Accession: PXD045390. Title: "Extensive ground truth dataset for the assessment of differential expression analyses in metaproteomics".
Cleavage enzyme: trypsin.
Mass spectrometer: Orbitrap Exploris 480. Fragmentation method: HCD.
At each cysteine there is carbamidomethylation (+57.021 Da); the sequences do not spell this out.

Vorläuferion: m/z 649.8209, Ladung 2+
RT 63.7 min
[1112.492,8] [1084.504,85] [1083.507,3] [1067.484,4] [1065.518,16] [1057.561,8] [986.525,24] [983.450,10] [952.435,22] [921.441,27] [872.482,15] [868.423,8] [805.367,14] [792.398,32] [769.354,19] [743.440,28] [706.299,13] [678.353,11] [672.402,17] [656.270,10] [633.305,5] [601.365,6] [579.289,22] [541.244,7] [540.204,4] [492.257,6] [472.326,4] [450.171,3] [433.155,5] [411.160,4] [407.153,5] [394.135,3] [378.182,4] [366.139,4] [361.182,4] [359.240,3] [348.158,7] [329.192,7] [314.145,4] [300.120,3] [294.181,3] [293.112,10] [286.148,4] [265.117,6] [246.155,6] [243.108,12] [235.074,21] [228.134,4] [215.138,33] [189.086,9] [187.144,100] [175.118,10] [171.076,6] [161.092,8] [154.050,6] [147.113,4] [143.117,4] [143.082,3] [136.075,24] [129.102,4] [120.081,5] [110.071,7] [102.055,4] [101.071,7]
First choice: TIYENVSYGPR - 99%
Mods: none; Theoretical neutral mass: 1297.6303 Da; Precursor error: -2.3 ppm; Bonds covered: 8 of 10; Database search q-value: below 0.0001
Peak assignments: 102.06 -> immonium E | 136.08 -> immonium Y | 175.12 -> y1 | 187.14 -> a2 | 215.14 -> b2 | 265.12 -> internal YE-CO | 293.11 -> internal YE | 329.19 -> y3 | 407.15 -> internal YEN | 492.26 -> y4 | 579.29 -> y5 | 678.35 -> y6 | 792.40 -> y7 | 921.44 -> y8 | 952.44 -> b8-H2O | 1067.48 -> y9-NH3 | 1084.50 -> y9
Further peaks fit a co-eluting peptide: AGNANEAAELIAR/2 at m/z 650.34, with 243.11 -> b3 | 246.16 -> y2 | 314.15 -> b4 | 359.24 -> y3 | 472.33 -> y4 | 601.37 -> y5 | 672.40 -> y6 | 743.44 -> y7 | 872.48 -> y8 | 986.53 -> y9 | 1057.56 -> y10